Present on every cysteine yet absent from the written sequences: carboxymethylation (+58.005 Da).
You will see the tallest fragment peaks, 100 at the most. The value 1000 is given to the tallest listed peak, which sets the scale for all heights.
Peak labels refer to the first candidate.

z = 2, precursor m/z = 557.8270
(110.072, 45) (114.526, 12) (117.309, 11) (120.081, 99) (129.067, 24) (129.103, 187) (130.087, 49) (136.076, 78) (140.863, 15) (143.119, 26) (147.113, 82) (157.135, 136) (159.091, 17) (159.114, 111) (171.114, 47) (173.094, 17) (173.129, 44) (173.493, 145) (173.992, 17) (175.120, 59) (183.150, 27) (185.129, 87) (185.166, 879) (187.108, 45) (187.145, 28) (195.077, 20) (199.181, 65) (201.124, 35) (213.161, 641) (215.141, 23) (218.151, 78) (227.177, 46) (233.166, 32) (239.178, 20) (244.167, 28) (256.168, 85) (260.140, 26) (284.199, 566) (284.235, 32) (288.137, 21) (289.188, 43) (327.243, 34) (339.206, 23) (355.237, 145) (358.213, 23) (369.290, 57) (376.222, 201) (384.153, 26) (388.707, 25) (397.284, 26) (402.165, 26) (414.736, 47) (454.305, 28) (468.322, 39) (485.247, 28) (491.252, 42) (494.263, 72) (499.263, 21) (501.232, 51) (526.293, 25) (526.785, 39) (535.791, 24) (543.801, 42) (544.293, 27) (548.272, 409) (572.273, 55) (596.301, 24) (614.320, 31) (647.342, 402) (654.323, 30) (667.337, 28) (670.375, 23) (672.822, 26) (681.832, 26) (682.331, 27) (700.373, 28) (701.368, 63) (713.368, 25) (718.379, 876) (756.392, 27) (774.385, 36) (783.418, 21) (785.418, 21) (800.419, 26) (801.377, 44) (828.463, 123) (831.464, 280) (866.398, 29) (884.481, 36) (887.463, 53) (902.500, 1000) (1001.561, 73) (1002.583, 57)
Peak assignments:
y1 +K	147.113
y2 +A	218.151
y3 +A	289.188
y4 +S	376.222
y5 +D	491.252
y6 +G	548.272
y7 +V	647.342
y8 +A	718.379
y9 +I	831.464
y10 +A	902.500
b2 +IV	213.161
b3 +A	284.199
b4 +I	397.284
b5 +A	468.322
y1-H2O	129.103
y1-NH3	130.087
y2-NH3	201.124
y4-H2O	358.213
y8-H2O	700.373
a2	185.166
a4	369.290
int VA-CO	143.119
int AI-CO	157.135
int VA	171.114
int AI	185.129
int AIA	256.168
int VAIA	355.237
Possible peptides: {"IVAIAVGDSAAK": "99%"}
PTMs: none; Formula: C49H87N13O16; Theoretical neutral mass: 1113.6394 Da; Matched intensity: 72%; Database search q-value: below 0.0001; Protein: Cell surface hyaluronidase CEMIP2 (CEMIP2, Q9UHN6); Order not fixed by the main ion series: I1-V2

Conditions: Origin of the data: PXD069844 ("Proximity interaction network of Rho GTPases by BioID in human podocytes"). In terms of species, the sample is from Homo sapiens. The sample: material: immortalized podocytes, streptavidin pulldown; treatment: BioID bait Cdc42; genotype: wild type. Digestion of the proteins employed trypsin. Acquisition instrument: Orbitrap Fusion.